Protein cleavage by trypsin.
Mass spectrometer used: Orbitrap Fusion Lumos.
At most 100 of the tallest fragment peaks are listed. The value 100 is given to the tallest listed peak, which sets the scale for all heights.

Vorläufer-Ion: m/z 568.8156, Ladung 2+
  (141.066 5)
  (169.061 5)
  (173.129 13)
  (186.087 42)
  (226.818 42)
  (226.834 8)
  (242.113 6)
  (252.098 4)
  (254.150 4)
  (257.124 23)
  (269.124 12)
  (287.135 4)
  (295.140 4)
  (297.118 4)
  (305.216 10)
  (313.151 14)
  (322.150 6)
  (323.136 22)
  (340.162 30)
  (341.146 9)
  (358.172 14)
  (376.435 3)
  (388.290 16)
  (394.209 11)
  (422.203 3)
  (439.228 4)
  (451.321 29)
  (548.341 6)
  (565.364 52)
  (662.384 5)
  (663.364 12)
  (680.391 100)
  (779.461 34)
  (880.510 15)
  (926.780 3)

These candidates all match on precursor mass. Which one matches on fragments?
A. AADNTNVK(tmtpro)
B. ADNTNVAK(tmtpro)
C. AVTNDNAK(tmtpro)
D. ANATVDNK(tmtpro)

It's D: ANATVDNK(tmtpro). b and y ions with a match: 1 for A, 1 for B, 1 for C and 8 for D.

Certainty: 99%
Fragment ions: 169.06 (b2-NH3); 186.09 (b2); 257.12 (b3); 269.12 (int. NAT-H2O); 287.14 (int. NAT); 305.22 (cleaved tag); 340.16 (b4-H2O); 341.15 (b4-NH3); 358.17 (b4); 439.23 (b5-H2O); 451.32 (y1); 548.34 (y2-NH3); 565.36 (y2); 662.38 (y3-H2O); 663.36 (y3-NH3); 680.39 (y3); 779.46 (y4); 880.51 (y5)